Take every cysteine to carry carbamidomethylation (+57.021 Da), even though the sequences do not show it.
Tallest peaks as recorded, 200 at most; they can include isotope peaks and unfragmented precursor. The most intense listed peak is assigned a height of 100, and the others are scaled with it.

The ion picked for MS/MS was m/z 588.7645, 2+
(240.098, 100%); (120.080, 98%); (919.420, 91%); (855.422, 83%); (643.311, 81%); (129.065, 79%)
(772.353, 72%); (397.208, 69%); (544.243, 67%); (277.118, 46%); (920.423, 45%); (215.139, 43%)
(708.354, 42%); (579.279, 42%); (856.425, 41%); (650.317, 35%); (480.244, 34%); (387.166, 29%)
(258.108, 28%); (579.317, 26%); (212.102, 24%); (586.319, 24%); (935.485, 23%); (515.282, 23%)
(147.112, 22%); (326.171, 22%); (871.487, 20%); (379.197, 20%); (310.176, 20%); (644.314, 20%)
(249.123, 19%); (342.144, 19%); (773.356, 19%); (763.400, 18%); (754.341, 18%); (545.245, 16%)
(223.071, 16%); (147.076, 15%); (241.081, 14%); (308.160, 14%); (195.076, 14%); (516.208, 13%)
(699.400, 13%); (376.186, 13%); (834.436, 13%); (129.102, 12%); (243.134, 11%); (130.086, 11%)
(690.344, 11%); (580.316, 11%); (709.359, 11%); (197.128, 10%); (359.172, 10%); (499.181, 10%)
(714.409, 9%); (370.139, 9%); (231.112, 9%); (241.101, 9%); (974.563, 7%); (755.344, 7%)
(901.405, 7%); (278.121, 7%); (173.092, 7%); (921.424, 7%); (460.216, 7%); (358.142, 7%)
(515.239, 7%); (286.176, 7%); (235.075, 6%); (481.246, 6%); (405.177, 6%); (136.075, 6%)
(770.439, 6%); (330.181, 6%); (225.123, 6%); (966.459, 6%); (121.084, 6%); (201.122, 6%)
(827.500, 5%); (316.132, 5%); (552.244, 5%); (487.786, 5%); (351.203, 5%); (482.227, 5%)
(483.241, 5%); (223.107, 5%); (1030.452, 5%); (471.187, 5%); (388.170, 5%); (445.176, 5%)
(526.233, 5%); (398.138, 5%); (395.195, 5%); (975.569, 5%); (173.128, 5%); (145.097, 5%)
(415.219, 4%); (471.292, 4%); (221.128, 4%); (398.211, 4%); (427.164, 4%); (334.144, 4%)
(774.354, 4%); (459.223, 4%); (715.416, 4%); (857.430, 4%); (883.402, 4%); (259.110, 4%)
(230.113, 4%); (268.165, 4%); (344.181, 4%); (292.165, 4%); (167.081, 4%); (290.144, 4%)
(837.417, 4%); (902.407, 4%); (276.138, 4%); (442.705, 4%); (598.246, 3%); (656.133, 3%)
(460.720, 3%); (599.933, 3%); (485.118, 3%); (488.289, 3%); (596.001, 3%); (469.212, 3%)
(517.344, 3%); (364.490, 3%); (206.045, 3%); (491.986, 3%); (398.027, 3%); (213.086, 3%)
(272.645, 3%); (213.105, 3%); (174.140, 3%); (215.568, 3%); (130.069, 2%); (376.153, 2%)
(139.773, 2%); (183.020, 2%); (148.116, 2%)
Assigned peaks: y1 +K = 147.11 | y2 +Y = 310.18 | y3 +S = 397.21 | y4 +M[+15.9949] = 544.24 | y5 +V = 643.31 | y6 +E = 772.35 | y7 +F = 919.42 | y7++ = 460.22 | b2 +EQ = 258.11 | b3 +F = 405.18 | y1-H2O = 129.10 | y1-NH3 = 130.09 | y2-H2O = 292.17 | y3-H2O = 379.20 | y4-CH4SO = 480.24 | y4-H2O = 526.23 | y5-CH4SO = 579.32 | y6-CH4SO = 708.35 | y6-H2O = 754.34 | y7-CH4SO = 855.42 | y7-H2O = 901.41 | y8-NH3 = 1030.45 | y8-H2O++ = 515.24 | b2-H2O = 240.10 | b2-NH3 = 241.08 | b3-H2O = 387.17 | b4-H2O = 516.21 | a2 = 230.11 | int(M[+15.9949]S) = 235.08 | int(FE-CO) = 249.12 | int(FE-H2O) = 259.11 | int(FE) = 277.12 | int(VM[+15.9949]S-H2O) = 316.13 | int(VM[+15.9949]S) = 334.14 | int(EVM[+15.9949]-H2O) = 358.14 | int(EVM[+15.9949]) = 376.15 | int(FEV) = 376.19 | int(M[+15.9949]SY) = 398.14 | imm(F) = 120.08 | imm(Y) = 136.08 | imm(F) isotope = 121.08 | y1 isotope = 148.12 | b2-H2O isotope = 241.10 | int(FE) isotope = 278.12 | b3-H2O isotope = 388.17 | y3 isotope = 398.21 | y7++ isotope = 460.72 | y4-CH4SO isotope = 481.25 | y4 isotope = 545.25 | y5-CH4SO isotope = 580.32 | y5 isotope = 644.31 | y6-CH4SO isotope = 709.36 | y6-H2O isotope = 755.34 | y6 isotope = 773.36 | y6 2nd isotope = 774.35 | y7-CH4SO isotope = 856.43 | y7-CH4SO 2nd isotope = 857.43 | y7-H2O isotope = 902.41 | y7 isotope = 920.42 | y7 2nd isotope = 921.42
Assignment: EQFEVM[+15.9949]SYK [very high]
Intensity explained: 64% | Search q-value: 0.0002 | From protein: Small ribosomal subunit protein uS10 (rpsJ, A5FMY2) | Position in protein: 62-70 | Measured neutral mass: 1175.514 Da | Order not fixed by the main ion series: E1-Q2

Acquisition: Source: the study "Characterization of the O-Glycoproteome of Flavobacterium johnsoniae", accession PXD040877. The biological source of the sample is Flavobacterium johnsoniae UW101. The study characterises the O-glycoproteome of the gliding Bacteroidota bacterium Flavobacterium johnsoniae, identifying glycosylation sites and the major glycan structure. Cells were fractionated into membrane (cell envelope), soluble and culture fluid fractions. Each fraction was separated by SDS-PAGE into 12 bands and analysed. Recorded for this sample: strain: UW101; extract: SDS-PAGE gel bands, trypsin digest. Proteolysis: trypsin. Analysis was carried out on Orbitrap Fusion Lumos.